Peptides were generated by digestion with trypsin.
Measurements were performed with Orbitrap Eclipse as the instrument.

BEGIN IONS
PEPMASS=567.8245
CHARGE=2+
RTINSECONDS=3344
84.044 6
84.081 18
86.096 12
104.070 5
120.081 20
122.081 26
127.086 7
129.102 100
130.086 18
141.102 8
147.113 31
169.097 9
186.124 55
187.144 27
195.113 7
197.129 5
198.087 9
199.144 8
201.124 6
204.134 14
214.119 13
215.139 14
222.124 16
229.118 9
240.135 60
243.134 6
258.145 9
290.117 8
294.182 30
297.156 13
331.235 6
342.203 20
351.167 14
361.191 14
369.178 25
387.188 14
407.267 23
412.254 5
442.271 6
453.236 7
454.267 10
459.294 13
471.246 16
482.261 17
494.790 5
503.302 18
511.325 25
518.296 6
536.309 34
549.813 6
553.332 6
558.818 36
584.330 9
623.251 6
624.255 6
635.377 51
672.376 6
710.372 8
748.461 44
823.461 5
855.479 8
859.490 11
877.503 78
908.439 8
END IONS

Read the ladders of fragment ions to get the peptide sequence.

At charge 2+, a precursor m/z of 567.8245 gives a neutral mass of 1133.634 Da.

From the C-terminus, the y series, with water plus one proton (19.018) as its origin:
y1 147.113: +128.095 = K
y2 294.182: +147.069 = F
y3 407.267: +113.085 = L/I
y4 536.309: +129.042 = E
y5 635.377: +99.068 = V
y6 748.461: +113.084 = L/I
y7 877.503: +129.042 = E
Whole peptide (MH+) minus the last y ion: 257.14 = possibly E + K, or R + T

The b-ion series, read from the N-terminus, with a start of 1.007 (one proton):
b2 258.145: +257.138 = possibly E + K, or R + T
b3 387.188: +129.043 = E

What the steps support is <257.138>ELVELFK; they leave the rest open. I and L are not distinguished.

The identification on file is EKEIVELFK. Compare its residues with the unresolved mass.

Gap 257.138 -> EK (257.138)
The whole peptide comes to 1133.633 Da, against 1133.634 measured.

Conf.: 0.99
Assignments: 147.113 -> y1, 294.182 -> y2, 407.267 -> y3, 536.309 -> y4, 635.377 -> y5, 748.461 -> y6, 877.503 -> y7, 503.302 -> y8(2+), 258.145 -> b2, 387.188 -> b3, 129.102 -> y1-H2O, 130.086 -> y1-NH3, 518.296 -> y4-H2O, 859.490 -> y7-H2O, 494.790 -> y8-NH3(2+), 240.135 -> b2-H2O, 369.178 -> b3-H2O, 482.261 -> b4-H2O, 710.372 -> b6-H2O, 823.461 -> b7-H2O, 558.818 -> precursor-H2O(2+), 201.124 -> int. VE-CO, 215.139 -> int. EI-CO, 229.118 -> int. VE, 243.134 -> int. EI, 342.203 -> int. EIV, 471.246 -> int. EIVE, 84.044 -> imm E-H2O, 84.081 -> imm K-NH3, 86.096 -> imm L/I, 120.081 -> imm F